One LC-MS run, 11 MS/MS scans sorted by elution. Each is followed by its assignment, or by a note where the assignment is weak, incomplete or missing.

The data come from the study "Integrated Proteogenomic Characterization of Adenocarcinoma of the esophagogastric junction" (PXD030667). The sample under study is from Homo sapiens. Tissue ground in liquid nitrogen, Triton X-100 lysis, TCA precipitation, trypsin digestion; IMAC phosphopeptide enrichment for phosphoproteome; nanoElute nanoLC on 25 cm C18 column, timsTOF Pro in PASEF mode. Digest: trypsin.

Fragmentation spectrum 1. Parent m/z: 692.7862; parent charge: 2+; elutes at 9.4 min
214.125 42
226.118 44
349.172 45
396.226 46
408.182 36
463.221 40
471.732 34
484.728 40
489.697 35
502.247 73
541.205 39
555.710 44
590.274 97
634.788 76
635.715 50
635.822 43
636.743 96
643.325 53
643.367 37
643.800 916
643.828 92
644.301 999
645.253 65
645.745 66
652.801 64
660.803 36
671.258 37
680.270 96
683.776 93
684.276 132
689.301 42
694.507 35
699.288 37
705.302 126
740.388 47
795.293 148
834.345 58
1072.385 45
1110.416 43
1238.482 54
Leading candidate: not identified
Precursor neutral mass: 1383.558 Da

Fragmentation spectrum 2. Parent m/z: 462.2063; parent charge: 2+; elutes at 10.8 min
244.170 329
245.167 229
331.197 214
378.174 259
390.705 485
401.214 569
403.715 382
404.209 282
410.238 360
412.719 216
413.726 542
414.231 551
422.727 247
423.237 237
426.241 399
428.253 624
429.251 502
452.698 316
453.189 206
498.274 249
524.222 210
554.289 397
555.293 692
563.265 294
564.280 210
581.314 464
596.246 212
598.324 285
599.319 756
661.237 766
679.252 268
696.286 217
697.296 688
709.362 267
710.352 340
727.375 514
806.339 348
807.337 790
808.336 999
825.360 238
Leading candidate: NLT[+79.9663]PSSPK (0.30); else NLTPS[+79.9663]SPK (0.10)
These differ only in where the modification sits.
Precursor neutral mass: 922.398 Da
Peak annotations under the best match:
244.170 329 y2+
245.167 229 ?
331.197 214 y3+
378.174 259 ?
390.705 485 ?
401.214 569 ?
403.715 382 ?
404.209 282 ?
410.238 360 ?
412.719 216 ?
413.726 542 ?
414.231 551 ?
422.727 247 ?
423.237 237 ?
426.241 399 ?
428.253 624 ?
429.251 502 ?
452.698 316 ?
453.189 206 ?
498.274 249 ?
524.222 210 ?
554.289 397 ?
555.293 692 ?
563.265 294 ?
564.280 210 ?
581.314 464 ?
596.246 212 ?
598.324 285 y6-H3PO4+
599.319 756 ?
661.237 766 ?
679.252 268 ?
696.286 217 y6+
697.296 688 ?
709.362 267 ?
710.352 340 ?
727.375 514 ?
806.339 348 ?
807.337 790 ?
808.336 999 ?
825.360 238 ?

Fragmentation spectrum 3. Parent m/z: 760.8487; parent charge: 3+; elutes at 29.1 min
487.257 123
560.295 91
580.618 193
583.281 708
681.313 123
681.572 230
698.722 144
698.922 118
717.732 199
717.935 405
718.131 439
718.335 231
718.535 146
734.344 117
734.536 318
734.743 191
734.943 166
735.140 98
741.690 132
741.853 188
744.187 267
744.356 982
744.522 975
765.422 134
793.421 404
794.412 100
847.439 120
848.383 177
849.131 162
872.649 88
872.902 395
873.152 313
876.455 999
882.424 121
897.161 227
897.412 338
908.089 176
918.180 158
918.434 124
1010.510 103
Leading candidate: none found
Precursor neutral mass: 2279.524 Da

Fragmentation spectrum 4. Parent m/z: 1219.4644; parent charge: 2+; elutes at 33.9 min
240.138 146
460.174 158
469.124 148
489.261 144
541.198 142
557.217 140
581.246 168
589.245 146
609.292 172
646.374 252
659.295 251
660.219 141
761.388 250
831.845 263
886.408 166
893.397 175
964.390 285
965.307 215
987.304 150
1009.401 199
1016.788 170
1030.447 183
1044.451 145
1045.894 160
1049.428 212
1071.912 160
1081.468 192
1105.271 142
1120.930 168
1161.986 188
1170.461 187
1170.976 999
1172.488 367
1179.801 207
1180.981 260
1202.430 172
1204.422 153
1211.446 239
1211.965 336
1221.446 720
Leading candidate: [+42.0106]-MAAQGEPGYLAAQS[+79.9663]DPGSNS[+79.9663]ER (0.15); else [+42.0106]-MAAQGEPGY[+79.9663]LAAQS[+79.9663]DPGSNSER (0.10); else [+42.0106]-MAAQGEPGYLAAQS[+79.9663]DPGS[+79.9663]NSER (0.10)
These differ only in where the modification sits.
Precursor neutral mass: 2436.914 Da
Peak annotations under the best match:
240.138 146 ?
460.174 158 ?
469.124 148 ?
489.261 144 ?
541.198 142 ?
557.217 140 ?
581.246 168 ?
589.245 146 ?
609.292 172 ?
646.374 252 ?
659.295 251 ?
660.219 141 ?
761.388 250 ?
831.845 263 ?
886.408 166 ?
893.397 175 ?
964.390 285 ?
965.307 215 ?
987.304 150 ?
1009.401 199 ?
1016.788 170 ?
1030.447 183 ?
1044.451 145 ?
1045.894 160 ?
1049.428 212 ?
1071.912 160 ?
1081.468 192 ?
1105.271 142 ?
1120.930 168 ?
1161.986 188 ?
1170.461 187 precursor-H3PO4++
1170.976 999 ?
1172.488 367 ?
1179.801 207 ?
1180.981 260 ?
1202.430 172 ?
1204.422 153 ?
1211.446 239 ?
1211.965 336 ?
1221.446 720 ?

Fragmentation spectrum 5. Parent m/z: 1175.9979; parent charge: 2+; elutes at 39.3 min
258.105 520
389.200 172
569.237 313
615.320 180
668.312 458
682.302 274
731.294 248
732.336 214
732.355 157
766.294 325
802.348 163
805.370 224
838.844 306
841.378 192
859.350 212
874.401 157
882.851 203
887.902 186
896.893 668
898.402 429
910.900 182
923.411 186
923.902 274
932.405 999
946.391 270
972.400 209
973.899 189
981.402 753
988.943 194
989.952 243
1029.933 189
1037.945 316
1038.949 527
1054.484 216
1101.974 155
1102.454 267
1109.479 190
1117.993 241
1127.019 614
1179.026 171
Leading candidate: no peptide assigned
Precursor neutral mass: 2349.981 Da

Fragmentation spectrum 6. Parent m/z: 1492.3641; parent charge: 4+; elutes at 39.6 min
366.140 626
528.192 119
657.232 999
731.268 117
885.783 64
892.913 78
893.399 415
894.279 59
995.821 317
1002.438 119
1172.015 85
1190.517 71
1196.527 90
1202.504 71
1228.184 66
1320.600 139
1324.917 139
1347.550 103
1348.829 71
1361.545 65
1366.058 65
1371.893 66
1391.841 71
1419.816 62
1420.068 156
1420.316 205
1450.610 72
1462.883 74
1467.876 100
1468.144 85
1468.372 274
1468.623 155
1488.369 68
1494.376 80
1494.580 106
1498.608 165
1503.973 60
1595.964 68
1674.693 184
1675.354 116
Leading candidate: no peptide assigned
Precursor neutral mass: 5965.427 Da

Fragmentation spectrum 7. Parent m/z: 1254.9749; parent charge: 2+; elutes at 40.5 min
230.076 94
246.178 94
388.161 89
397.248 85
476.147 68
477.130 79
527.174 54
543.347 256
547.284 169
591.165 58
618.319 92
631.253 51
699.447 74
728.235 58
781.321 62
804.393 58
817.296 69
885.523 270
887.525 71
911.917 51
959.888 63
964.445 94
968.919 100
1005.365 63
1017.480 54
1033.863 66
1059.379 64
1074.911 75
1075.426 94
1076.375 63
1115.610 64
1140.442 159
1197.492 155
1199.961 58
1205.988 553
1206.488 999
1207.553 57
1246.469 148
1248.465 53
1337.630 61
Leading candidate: unidentified
Precursor neutral mass: 2507.935 Da

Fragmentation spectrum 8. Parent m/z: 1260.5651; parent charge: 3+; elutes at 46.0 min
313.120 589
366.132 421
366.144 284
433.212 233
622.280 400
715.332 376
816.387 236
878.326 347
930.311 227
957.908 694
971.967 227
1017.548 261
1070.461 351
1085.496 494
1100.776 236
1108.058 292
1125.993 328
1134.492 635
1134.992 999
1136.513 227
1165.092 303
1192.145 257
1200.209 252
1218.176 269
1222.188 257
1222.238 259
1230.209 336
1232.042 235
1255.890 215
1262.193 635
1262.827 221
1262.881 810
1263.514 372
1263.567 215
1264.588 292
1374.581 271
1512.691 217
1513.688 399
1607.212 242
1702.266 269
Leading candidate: unidentified
Precursor neutral mass: 3778.673 Da

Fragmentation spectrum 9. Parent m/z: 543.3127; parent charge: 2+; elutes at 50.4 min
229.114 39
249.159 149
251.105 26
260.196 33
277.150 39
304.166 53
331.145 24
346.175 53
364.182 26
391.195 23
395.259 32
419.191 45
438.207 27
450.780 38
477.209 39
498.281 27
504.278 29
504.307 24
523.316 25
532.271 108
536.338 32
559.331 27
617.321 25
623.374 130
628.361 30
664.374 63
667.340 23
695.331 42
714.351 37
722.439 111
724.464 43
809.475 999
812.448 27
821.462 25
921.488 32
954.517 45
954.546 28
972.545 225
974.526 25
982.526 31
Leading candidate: LYSVSYLLK (0.95)
Theoretical neutral mass: 1084.6168 Da | Bond coverage: 6 of 8 | Protein: Filamin-A (FLNA, P21333) | Precursor neutral mass: 1084.611 Da
Peak annotations:
229.114 39 ?
249.159 149 a2+
251.105 26 ?
260.196 33 y2+
277.150 39 b2+
304.166 53 ?
331.145 24 ?
346.175 53 b3-H2O+
364.182 26 b3+
391.195 23 ?
395.259 32 ?
419.191 45 ?
438.207 27 ?
450.780 38 ?
477.209 39 ?
498.281 27 ?
504.278 29 ?
504.307 24 ?
523.316 25 ?
532.271 108 b5-H2O+
536.338 32 y4+
559.331 27 ?
617.321 25 ?
623.374 130 y5+
628.361 30 ?
664.374 63 ?
667.340 23 ?
695.331 42 b6-H2O+
714.351 37 ?
722.439 111 y6+
724.464 43 ?
809.475 999 y7+
812.448 27 ?
821.462 25 ?
921.488 32 b8-H2O+
954.517 45 y8-H2O+
954.546 28 ?
972.545 225 y8+
974.526 25 ?
982.526 31 ?

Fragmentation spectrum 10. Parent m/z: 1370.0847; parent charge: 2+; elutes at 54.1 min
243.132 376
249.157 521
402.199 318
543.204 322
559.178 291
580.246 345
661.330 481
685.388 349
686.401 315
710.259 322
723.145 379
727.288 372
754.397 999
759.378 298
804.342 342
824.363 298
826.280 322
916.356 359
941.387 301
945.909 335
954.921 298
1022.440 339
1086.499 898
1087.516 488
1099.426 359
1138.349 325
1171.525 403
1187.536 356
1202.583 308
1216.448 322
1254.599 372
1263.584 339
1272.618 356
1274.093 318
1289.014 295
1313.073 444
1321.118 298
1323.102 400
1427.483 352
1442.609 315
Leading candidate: unknown
Precursor neutral mass: 2738.155 Da

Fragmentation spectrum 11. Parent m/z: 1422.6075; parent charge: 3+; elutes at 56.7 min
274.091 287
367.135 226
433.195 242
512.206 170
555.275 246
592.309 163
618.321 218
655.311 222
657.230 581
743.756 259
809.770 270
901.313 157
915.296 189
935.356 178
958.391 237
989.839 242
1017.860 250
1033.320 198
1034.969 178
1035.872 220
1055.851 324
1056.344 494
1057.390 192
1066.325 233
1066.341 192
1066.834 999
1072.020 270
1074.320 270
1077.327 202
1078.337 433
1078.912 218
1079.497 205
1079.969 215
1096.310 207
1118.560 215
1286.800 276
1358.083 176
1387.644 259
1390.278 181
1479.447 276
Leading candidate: no reliable match
Precursor neutral mass: 4264.801 Da